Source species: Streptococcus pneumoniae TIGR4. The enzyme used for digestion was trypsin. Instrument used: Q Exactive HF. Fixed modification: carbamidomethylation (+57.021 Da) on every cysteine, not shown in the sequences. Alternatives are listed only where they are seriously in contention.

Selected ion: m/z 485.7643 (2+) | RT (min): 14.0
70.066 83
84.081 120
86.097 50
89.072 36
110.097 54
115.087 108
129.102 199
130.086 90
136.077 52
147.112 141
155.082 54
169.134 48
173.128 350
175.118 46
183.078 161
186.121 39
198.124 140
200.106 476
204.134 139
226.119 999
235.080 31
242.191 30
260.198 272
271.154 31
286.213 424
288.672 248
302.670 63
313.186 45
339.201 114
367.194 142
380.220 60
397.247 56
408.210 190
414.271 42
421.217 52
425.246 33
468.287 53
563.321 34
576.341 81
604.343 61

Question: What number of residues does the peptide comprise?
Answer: Residues: 8.

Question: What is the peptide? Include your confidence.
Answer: RNHPVYGK
How sure: 0.99

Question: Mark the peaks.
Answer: P immonium (70.066); K-NH3 immonium (84.081); y1-H2O (129.102); y1-NH3 (130.086); Y immonium (136.077); y1 (147.112); y2 (204.134); b2 (271.154); b5²⁺ (302.670); y3 (367.194); a3 (380.220); b3 (408.210); y5 (563.321); a5 (576.341); b5 (604.343)